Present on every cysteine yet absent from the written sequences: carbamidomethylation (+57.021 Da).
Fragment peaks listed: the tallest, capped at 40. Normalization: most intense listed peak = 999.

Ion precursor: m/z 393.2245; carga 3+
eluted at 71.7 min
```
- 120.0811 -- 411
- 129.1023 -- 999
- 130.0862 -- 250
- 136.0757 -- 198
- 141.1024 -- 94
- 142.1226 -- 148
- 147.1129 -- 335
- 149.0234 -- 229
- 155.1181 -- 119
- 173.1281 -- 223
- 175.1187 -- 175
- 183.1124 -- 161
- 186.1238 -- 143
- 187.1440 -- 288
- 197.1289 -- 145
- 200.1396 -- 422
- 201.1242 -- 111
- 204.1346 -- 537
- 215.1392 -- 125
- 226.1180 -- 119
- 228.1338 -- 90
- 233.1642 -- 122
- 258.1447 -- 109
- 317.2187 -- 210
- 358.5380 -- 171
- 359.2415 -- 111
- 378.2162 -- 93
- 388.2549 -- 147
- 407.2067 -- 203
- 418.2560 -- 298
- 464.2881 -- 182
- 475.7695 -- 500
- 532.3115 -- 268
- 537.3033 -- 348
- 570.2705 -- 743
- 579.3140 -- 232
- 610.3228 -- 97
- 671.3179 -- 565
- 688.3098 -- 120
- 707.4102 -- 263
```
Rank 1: NLDKKDFLGK (0.99)
Mods: none
Molecular formula: C53H88N14O16
Matched intensity: 51%
Species: Homo sapiens
Stretches of unproven order: none
Peak assignments:
  147.1129 y1
  204.1346 y2
  317.2187 y3
  464.2881 y4
  579.3140 y5
  707.4102 y6
  418.2560 y7++
  475.7695 y8++
  532.3115 y9++
  228.1338 b2
  129.1023 y1-H2O
  130.0862 y1-NH3
  186.1238 y2-H2O
  200.1396 a2
  120.0811 imm(F)

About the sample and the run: The sample was taken from Homo sapiens. The sample: strain: HCC1143; material: cells; extract: HLA class I bound peptides (immunoprecipitation); method: Q Exactive. Note that fragmentation was by HCD.